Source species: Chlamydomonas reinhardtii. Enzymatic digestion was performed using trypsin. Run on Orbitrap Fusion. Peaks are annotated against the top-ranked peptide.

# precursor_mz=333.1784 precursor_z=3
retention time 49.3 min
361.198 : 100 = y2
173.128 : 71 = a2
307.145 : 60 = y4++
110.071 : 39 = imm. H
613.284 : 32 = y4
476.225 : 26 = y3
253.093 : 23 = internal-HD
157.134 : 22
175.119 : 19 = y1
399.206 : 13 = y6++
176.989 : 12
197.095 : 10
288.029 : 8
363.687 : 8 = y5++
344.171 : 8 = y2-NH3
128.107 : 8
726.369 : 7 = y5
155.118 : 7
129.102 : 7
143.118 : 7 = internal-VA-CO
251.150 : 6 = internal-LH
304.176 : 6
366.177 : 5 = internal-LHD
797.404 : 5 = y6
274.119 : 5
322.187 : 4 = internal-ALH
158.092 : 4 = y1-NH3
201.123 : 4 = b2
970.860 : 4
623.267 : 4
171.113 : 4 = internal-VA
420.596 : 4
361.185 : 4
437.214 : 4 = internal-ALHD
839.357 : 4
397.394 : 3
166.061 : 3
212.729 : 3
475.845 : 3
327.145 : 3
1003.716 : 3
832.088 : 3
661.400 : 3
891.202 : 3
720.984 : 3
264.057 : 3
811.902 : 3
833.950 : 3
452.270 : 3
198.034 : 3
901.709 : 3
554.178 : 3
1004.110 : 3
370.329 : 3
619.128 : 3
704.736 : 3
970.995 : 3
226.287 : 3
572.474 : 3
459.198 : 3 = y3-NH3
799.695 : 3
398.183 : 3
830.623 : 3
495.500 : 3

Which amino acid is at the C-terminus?
R = arginine.

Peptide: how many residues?
8 amino acid residues.

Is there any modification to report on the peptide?
No modification to report.

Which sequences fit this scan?
TVALHDWR
Reliability: 0.99

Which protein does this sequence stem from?
Histone-binding protein RBBP4-like N-terminal domain-containing protein (CHLRE_12g523200v5, A8J5R1), residues 298 to 305.

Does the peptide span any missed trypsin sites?
No, none.